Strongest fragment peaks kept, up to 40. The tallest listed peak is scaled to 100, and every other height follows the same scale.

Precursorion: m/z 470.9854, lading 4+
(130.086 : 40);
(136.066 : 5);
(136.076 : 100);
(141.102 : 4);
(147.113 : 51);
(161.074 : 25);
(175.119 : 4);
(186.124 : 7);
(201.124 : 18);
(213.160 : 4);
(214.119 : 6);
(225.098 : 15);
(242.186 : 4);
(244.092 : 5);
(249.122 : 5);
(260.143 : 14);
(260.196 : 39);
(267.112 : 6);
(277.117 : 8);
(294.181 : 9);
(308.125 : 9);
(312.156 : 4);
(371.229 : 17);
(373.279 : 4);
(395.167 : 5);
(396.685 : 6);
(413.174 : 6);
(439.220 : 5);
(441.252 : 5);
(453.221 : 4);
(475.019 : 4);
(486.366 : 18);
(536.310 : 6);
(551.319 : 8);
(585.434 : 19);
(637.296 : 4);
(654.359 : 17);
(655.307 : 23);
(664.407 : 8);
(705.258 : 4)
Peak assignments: 147.113 is y1; 260.196 is y2; 536.310 is y4; 225.098 is b2; 413.174 is b4; 655.307 is b6; 396.685 is b7^2; 453.221 is b8^2; 130.086 is y1-NH3; 242.186 is y2-H2O; 371.229 is y3-H2O; 260.143 is y4-NH3^2; 395.167 is b4-H2O; 637.296 is b6-H2O; 249.122 is int(FE-CO); 277.117 is int(FE); 136.076 is immonium Y
First choice: HSSTLEHLYYNFEIK (prob. 0.99)
Mods: none | Elemental formula: C87H125N21O26 | Monoisotopic mass: 1879.9105 Da | Observed mass: 1879.912 Da

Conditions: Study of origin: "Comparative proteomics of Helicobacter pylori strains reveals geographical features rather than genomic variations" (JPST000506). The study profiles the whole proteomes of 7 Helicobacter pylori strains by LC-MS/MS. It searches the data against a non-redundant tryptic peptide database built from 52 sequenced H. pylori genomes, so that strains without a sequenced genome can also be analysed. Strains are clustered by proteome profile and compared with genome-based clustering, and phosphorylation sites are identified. Conditions of this sample: organism: Helicobacter pylori. The enzyme used for digestion was trypsin.